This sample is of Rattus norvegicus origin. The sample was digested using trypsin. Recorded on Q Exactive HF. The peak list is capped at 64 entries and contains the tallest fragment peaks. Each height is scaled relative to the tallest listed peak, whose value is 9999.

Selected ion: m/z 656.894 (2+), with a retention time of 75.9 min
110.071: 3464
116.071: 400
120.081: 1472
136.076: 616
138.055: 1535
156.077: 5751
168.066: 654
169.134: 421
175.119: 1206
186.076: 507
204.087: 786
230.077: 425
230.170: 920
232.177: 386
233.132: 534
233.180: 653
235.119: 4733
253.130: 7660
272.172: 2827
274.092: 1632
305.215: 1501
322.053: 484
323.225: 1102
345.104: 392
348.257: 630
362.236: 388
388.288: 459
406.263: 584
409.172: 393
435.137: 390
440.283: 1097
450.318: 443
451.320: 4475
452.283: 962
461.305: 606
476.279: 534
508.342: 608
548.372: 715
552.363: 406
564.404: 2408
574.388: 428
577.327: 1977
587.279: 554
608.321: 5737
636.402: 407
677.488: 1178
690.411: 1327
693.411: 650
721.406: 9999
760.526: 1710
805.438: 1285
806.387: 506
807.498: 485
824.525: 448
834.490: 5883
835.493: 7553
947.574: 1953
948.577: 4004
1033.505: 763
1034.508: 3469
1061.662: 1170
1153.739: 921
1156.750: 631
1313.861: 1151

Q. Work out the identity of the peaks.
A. [(110.071, "H immonium"), (156.077, "y1"), (235.119, "y2-H2O"), (253.130, "y2"), (305.215, "whole tag"), (406.263, "b1"), (608.321, "b3"), (693.411, "a4"), (721.406, "b4"), (834.490, "b5"), (947.574, "b6")]

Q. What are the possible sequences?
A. [+304.2071]-TSDIIILPH
Confidence: near certain

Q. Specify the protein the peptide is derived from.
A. Metal transporter CNNM2 (Cnnm2, Q5U2P1), residues 154 to 162.

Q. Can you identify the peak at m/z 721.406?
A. m/z 721.406 is b4: the first 4 residues (TSDI), charge 1+.

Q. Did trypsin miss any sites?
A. No.